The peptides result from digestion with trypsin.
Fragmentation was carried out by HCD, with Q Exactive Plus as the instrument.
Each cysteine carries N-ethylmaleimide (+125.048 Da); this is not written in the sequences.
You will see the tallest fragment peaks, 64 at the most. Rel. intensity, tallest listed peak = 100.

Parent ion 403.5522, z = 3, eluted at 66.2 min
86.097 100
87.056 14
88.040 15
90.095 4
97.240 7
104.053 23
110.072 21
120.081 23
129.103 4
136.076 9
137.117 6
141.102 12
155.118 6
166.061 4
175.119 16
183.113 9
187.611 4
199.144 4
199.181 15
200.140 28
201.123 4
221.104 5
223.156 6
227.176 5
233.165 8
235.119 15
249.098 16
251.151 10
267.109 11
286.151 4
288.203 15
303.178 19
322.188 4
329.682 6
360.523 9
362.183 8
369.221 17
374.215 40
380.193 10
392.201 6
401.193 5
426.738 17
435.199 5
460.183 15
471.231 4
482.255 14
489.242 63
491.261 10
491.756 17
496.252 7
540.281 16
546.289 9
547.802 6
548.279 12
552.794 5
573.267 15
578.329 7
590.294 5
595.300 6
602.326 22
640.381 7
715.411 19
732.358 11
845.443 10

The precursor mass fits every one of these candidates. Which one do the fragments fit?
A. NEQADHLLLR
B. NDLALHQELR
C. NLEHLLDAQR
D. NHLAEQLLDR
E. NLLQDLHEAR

Answer: C
Matched ions (b and y): 3 for A, 3 for B, 10 for C, 2 for D and 4 for E.

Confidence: 99%
Ions assigned: immonium L/I (86.097), a1 (87.056), immonium D (88.040), immonium H (110.072), y1 (175.119), y3^2 (187.611), internal LL-CO (199.181), a2 (200.140), internal HL-CO (223.156), internal LL (227.176), internal EH-H2O (249.098), internal HL (251.151), internal EH (267.109), y2-NH3 (286.151), y2 (303.178), internal LEH-H2O (362.183), y3 (374.215), internal LEH (380.193), y7^2 (426.738), y4-H2O (471.231), y8-H2O^2 (482.255), y4 (489.242), y8^2 (491.261), y9^2 (547.802), b5-NH3 (590.294), y5 (602.326), y6 (715.411)